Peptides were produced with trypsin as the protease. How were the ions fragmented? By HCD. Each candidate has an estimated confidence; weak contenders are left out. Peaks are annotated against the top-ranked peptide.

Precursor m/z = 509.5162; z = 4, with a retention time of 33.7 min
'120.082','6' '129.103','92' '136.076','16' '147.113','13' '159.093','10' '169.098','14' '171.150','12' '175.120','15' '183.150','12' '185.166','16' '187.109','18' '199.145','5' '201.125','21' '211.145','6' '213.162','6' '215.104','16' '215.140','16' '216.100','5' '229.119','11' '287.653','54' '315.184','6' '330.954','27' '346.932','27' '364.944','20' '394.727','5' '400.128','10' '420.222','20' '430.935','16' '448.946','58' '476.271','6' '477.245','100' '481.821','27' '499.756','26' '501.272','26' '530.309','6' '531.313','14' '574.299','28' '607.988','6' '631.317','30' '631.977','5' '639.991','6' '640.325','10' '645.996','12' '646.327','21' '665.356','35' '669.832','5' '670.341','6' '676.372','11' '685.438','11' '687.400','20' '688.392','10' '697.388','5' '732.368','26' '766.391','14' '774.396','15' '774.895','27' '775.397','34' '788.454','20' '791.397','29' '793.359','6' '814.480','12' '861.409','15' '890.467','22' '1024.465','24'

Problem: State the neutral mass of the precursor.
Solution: In daltons, 2034.036, from (m/z − 1.00728) × 4.

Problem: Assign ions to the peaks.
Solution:
ion	m/z
y1	175.120
y4	420.222
y5	477.245
y6	574.299
y6++	287.653
y7	631.317
y8	732.368
y9	861.409
y10	1024.465
y12++	669.832
y14++	774.895
y18+++	645.996
b2	215.104
b7	697.388
y14-NH3++	766.391
a2	187.109
internal GGT	216.100
imm(Y)	136.076
imm(W)	159.093
y18+++ 13C	646.327
y14++ 13C	775.397

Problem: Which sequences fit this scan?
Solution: VDGSKPIWKYETGPGGTSR [0.99]

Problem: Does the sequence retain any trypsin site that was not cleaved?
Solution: 1 found, after K9.

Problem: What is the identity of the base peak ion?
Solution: m/z 477.245, ion y5, the last 5 residues (GGTSR), charge 1+.